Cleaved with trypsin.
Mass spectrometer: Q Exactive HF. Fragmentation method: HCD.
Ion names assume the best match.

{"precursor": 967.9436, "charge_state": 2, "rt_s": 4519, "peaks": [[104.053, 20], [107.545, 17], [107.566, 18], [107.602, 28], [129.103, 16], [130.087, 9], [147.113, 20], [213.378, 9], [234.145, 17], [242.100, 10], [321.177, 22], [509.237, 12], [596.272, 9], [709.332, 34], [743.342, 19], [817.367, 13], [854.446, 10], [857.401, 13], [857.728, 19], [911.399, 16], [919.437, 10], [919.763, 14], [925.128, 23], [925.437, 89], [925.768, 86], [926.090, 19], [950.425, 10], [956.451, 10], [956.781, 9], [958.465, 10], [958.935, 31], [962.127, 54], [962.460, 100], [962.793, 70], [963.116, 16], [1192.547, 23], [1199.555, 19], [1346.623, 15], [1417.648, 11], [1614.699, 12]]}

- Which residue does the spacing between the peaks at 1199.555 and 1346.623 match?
  With a residue mass of 147.068, phenylalanine (F) matches the gap of 147.068.

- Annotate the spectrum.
  y1 (147.113); y2 (234.145); y3 (321.177); y5 (509.237); y6 (596.272); y7 (743.342); y12 (1199.555); y13 (1346.623); y14 (1417.648); y14++ (709.332); y16++ (817.367); y18++ (911.399); b12 (1192.547); b16 (1614.699); y1-H2O (129.103); y1-NH3 (130.087); p-H2O++ (958.935); immonium M (104.053)

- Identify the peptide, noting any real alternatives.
  LGMTDAFGGRADFSGMSSK (prob. 99%)